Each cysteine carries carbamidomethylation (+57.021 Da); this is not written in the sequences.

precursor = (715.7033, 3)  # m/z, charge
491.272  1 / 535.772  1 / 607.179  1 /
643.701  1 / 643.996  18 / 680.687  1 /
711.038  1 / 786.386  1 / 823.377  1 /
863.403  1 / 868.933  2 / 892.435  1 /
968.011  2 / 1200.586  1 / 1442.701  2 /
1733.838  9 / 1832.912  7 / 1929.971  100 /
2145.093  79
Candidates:
1. SKPVTSRPQSSEMLEQNVK | low, 60%
Ions assigned: y17 (1929.97); precursor (2145.09); y17^3 (644.00); y15 (1733.84); y16 (1832.91); b9^2 (491.27)

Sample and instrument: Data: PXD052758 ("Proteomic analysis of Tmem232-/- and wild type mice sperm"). Taxonomy: Mus musculus. Sample details: material: sperm from caudal epididymis; time: 8 weeks old; multiplexed genotypes: Tmem232 knockout and wild type. Protease for the digest: trypsin. The measurements were made on timsTOF Pro. Fragment peaks have been charge-reduced to 1+ wherever their charge could be determined.